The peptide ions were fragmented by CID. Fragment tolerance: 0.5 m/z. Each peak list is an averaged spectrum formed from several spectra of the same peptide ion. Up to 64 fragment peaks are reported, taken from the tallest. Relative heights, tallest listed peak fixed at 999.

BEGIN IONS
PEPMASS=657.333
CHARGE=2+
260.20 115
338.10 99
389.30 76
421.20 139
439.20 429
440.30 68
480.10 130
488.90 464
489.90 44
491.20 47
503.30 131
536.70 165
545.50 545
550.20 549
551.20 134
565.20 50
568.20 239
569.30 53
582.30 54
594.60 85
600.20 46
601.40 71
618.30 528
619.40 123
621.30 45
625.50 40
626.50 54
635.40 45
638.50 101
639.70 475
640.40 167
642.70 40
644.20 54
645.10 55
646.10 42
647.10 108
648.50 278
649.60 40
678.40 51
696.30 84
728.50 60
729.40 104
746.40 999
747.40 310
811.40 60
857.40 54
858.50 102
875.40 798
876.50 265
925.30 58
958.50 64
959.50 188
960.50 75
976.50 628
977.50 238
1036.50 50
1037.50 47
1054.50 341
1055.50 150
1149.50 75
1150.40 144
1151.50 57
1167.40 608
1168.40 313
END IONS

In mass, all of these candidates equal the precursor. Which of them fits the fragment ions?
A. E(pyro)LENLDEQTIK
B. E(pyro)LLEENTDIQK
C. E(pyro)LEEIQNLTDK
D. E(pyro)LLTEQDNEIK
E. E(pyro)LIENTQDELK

Answer: D (E(pyro)LLTEQDNEIK).

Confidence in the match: 0.99
Annotated peaks: y6 = 746.40 | y7 = 875.40 | y8 = 976.50 | b10 = 1167.40 | b5-H2O = 550.20 | y9²⁺ = 545.50 | y5 = 618.30 | y8²⁺ = 488.90 | b4 = 439.20 | b9 = 1054.50 | b10 13C = 1168.40 | y6 13C = 747.40 | precursor-H2O²⁺ = 648.50 | y7 13C = 876.50 | b5 = 568.20 | y8 13C = 977.50 | y8-NH3 = 959.50 | b9 13C = 1055.50 | b4-H2O = 421.20 | b5-H2O 13C = 551.20 | y4 = 503.30 | y5 13C = 619.40 | y2 = 260.20 | y6-NH3 = 729.40 | b3 = 338.10 | b6 = 696.30 | y3 = 389.30 | b10-H2O = 1149.50 | y8-NH3 13C = 960.50 | b4 13C = 440.30 | y8-H2O = 958.50 | b7 = 811.40 | b8 = 925.30 | y7-H2O = 857.40 | b5 13C = 569.30 | b6-H2O = 678.40 | b9-H2O = 1036.50 | y5-H2O = 600.20